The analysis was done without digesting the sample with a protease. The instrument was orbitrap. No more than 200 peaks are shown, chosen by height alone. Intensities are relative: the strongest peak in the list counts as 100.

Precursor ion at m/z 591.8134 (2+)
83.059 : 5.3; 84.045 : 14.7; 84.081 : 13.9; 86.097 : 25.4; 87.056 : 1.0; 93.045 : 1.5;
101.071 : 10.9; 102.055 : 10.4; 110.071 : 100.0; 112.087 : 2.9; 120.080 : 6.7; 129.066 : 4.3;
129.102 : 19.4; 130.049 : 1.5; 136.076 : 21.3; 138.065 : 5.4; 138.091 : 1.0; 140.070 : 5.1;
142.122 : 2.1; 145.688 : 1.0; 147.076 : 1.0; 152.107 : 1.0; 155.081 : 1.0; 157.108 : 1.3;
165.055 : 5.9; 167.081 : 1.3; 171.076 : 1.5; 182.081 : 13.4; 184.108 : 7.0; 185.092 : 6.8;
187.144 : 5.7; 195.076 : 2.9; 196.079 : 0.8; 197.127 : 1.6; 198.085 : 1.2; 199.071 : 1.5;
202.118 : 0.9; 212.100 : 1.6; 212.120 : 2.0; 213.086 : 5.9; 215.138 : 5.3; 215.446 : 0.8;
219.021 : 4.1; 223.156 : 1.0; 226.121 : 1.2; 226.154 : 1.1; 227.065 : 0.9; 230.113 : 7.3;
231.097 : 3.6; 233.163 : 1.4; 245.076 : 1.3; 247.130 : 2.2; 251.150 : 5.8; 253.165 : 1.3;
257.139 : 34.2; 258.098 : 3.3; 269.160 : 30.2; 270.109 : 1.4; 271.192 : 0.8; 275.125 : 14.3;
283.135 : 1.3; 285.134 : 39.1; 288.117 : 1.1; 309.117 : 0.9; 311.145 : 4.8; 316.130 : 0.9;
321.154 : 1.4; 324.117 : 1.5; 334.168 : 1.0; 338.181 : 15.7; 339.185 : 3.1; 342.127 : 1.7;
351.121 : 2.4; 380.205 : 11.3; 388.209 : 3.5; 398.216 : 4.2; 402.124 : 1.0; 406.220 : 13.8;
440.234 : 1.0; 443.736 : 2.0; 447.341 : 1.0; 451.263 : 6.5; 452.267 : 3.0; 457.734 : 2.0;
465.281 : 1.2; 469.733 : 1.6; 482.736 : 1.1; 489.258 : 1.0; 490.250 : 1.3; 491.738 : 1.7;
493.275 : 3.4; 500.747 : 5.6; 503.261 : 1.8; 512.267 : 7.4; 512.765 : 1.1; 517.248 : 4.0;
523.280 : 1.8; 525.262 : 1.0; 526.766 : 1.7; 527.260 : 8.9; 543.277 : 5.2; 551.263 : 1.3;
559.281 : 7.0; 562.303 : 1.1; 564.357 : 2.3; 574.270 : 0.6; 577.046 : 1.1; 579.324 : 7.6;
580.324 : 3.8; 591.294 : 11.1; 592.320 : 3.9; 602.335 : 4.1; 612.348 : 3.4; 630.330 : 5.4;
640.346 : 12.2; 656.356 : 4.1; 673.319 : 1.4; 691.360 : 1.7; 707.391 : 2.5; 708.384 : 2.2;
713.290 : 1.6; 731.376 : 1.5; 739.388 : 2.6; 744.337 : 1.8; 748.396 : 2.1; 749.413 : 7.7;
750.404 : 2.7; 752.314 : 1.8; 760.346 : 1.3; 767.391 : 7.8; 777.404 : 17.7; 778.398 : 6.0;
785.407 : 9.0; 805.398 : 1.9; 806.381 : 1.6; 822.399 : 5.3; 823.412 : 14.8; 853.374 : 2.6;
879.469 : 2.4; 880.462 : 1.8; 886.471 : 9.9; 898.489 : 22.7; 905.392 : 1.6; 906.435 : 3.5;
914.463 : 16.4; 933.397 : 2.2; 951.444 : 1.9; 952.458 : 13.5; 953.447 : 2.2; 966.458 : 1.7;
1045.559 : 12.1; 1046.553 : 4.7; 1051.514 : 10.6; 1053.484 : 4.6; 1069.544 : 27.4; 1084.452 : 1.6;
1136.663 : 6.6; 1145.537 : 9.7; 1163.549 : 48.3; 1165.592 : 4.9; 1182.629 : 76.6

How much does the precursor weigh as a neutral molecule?
By the relation M = (m/z − 1.00728) × 2, M is 1181.612 Da.

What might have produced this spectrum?
  HFIEIHHHL [very strong, 99%]

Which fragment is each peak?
{"110.071": "immonium H", "285.134": "b2", "257.139": "a2", "269.160": "y2", "86.097": "immonium L/I", "898.489": "y7", "777.404": "b6", "914.463": "b7", "84.045": "immonium E-H2O", "275.125": "internal HH", "406.220": "y3", "640.346": "b5", "1045.559": "y8", "380.205": "b3-H2O", "1051.514": "b8", "102.055": "immonium E", "886.471": "a7", "785.407": "y6", "527.260": "b4", "767.391": "y6-H2O", "749.413": "a6", "120.080": "immonium F", "251.150": "y2-H2O", "543.277": "y4", "398.216": "b3", "656.356": "y5", "517.248": "internal EIHH", "388.209": "y3-H2O", "612.348": "a5", "493.275": "internal IEIH", "247.130": "internal HH-CO", "457.734": "b7^2", "523.280": "y8^2"}

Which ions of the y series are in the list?
y2, y3, y4, y5, y6, y7 and y8.

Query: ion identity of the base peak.
The ion immonium H accounts for m/z 110.071: the immonium ion of histidine.